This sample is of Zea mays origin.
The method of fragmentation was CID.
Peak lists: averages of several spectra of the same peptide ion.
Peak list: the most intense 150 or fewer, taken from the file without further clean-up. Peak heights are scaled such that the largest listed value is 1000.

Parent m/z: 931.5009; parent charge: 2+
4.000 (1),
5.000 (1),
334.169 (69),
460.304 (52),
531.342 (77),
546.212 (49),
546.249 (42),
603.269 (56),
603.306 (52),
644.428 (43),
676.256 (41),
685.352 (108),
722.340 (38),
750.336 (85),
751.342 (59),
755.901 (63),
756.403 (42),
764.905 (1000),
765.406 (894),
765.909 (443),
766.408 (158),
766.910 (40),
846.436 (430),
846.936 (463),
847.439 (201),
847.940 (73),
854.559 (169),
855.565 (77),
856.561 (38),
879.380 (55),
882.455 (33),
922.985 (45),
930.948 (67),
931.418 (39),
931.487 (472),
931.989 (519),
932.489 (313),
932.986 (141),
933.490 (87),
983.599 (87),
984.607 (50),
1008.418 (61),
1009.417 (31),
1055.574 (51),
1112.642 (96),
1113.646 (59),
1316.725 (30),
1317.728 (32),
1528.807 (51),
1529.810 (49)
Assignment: VAYPDGFEEPIIASILK, probability 99%
Modified residues: none
Chemical formula: C88H136N18O26
Calculated monoisotopic mass: 1860.9873 Da
Bonds covered: 10 of 16
Fragment matches: 764.905 -> y14++, 765.406 -> y14++ 13C, 931.989 -> precursor++ 13C, 931.487 -> precursor++, 846.936 -> y15++ 13C, 765.909 -> y14++ 13C2, 846.436 -> y15++, 932.489 -> precursor++ 13C2, 847.439 -> y15++ 13C2, 854.559 -> y8+, 766.408 -> y14++ 13C3, 932.986 -> precursor++ 13C3, 1112.642 -> y10+, 983.599 -> y9+, 750.336 -> b7+, 531.342 -> y5+, 855.565 -> y8+ 13C, 847.940 -> y15++ 13C3, 334.169 -> b3+, 755.901 -> y14-H2O++, 1008.418 -> b9+, 751.342 -> b7+ 13C, 1113.646 -> y10+ 13C, 603.269 -> b6+, 879.380 -> b8+, 460.304 -> y4+, 1528.807 -> y14+, 984.607 -> y9+ 13C, 1529.810 -> y14+ 13C, 546.212 -> int. PDGFE, 644.428 -> y6+, 756.403 -> y14-H2O++ 13C, 546.249 -> b5+, 722.340 -> a7+, 856.561 -> y8+ 13C2, 1317.728 -> y12+ 13C, 1009.417 -> b9+ 13C, 1316.725 -> y12+